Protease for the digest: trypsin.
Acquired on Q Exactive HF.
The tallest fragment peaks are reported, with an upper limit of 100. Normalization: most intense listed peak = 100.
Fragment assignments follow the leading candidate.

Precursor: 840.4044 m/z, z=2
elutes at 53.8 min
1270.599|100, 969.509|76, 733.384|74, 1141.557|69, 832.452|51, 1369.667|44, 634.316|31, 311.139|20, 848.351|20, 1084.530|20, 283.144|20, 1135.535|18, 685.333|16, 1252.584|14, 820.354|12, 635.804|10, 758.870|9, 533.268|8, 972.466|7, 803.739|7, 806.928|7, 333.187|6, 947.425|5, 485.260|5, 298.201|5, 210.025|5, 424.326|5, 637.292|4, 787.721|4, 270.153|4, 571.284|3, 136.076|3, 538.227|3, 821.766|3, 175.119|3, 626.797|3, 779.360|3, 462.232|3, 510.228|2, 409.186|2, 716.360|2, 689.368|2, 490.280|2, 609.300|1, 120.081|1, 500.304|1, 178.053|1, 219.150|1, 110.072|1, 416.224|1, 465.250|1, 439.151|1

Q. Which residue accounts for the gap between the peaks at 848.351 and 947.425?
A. Gap: 99.074 | Match: valine (V) | Residue mass: 99.068

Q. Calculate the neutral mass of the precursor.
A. Taking the proton mass 1.00728 off the m/z and then multiplying by 2 gives 1678.794 Da.

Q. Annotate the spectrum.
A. y1 175.119; y3 333.187; y4 462.232; y5 533.268; y6 634.316; y7 733.384; y8 832.452; y9 969.509; y9^2 485.260; y10 1084.530; y11 1141.557; y11^2 571.284; y12 1270.599; y12^2 635.804; y13 1369.667; y13^2 685.333; y14^2 758.870; b2 311.139; b7 848.351; b8 947.425; y7-NH3 716.360; y12-H2O 1252.584; y12-H2O^2 626.797; a2 283.144; imm. H 110.072; imm. F 120.081; imm. Y 136.076

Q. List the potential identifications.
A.
1. YFVEGDHVVTAEASR	99%

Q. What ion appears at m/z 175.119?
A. The peak at m/z 175.119 belongs to y1, i.e. the last residue (R), charge 1+.

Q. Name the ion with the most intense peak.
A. At m/z 1270.599 the ion is y12, which denotes the last 12 residues (EGDHVVTAEASR), charge 1+.

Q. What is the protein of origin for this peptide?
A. NADH-ubiquinone oxidoreductase chain 3 (CHLRE_08g378900v5, Q6V502), residues 141 to 155.